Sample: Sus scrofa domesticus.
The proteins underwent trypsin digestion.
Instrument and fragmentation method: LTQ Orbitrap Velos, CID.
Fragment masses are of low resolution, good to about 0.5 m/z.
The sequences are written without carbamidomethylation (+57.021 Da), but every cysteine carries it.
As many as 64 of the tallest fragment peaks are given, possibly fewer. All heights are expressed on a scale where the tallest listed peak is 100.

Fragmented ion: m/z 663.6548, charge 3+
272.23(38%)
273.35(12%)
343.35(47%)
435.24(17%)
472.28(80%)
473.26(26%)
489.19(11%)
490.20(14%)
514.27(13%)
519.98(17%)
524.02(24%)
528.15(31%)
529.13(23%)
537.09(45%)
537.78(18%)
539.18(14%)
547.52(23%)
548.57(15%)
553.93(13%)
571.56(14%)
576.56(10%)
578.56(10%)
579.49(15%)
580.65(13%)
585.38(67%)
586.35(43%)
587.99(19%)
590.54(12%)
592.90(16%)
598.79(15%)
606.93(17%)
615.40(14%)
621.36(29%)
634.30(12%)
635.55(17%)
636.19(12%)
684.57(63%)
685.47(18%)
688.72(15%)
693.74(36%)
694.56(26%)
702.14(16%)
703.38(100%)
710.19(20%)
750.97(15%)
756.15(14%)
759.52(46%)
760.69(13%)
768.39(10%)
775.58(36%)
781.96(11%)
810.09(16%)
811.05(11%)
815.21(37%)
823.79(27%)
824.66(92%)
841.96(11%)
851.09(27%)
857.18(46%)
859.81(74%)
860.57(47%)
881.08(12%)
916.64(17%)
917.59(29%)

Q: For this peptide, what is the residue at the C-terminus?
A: R = arginine.

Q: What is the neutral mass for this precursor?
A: Applying (m/z − 1.00728) × 3 yields 1987.943 Da.

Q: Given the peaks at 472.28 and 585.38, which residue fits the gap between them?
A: Between the peaks lies a gap of 113.10, matching leucine or isoleucine (L/I), for which the residue mass is 113.08.

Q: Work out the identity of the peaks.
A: y2 = 272.23 | y3 = 343.35 | y4 = 472.28 | y5 = 585.38 | y6 = 684.57 | y8 = 916.64 | b10^2 = 537.09 | b11^2 = 587.99 | b14^2 = 759.52 | b16^2 = 859.81 | y7 or b15-H2O^2 = 815.21 | y4 M+1 = 473.26 | y6 M+1 = 685.47

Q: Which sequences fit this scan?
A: RAGDSPECTVTMVLEAPR
Reliability: 0.99

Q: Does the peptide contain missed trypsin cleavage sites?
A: 1, located after R1.

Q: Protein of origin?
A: Polycystin family receptor for egg jelly (A0A8D0Z542), residues 1069 to 1086 (not unique: other genes encoding it, 8).

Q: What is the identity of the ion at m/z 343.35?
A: m/z 343.35 is assigned as y3, that is, the last 3 residues (APR), charge 1+.